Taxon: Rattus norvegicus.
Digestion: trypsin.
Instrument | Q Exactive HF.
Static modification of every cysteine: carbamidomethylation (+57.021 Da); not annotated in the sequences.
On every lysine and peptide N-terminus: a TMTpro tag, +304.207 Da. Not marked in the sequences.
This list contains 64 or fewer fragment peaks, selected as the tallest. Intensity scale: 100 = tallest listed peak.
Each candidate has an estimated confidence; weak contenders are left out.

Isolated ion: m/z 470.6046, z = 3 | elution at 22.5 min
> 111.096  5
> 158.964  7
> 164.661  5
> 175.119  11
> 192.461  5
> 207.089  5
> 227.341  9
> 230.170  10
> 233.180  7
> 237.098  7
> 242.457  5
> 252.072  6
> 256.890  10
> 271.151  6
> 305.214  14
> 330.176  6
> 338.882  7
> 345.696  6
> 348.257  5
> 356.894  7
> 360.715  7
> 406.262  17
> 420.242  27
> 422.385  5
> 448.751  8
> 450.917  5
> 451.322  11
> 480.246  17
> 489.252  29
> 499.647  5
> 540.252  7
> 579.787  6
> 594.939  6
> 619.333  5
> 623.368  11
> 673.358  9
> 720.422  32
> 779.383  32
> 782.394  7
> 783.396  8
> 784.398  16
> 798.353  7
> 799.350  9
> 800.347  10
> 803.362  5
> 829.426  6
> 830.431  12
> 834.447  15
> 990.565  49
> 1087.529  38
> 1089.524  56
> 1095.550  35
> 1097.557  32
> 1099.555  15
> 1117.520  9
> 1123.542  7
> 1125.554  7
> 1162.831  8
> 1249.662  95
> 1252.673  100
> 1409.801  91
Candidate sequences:
  DNRPGDK, 0.85
Modifications: only the fixed ones
Molecular formula: C47[13C]14H102N14[15N]4O19
Precursor mass error: -0.0 ppm
Explained intensity: 27%
Cleavages seen: 4 of 6
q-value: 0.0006
Protein: Neuronal pentraxin-1 (Nptx1, P47971)
Protein positions: 221-227
Taxon: Rattus norvegicus
Measured neutral mass: 1408.792 Da
Identified fragments:
451.322 y1
623.368 y3
720.422 y4
360.715 y4(2+)
990.565 y6
420.242 b1
345.696 b3(2+)
480.246 b6(2+)
673.358 b3-NH3
1409.801 precursor
305.214 tag ion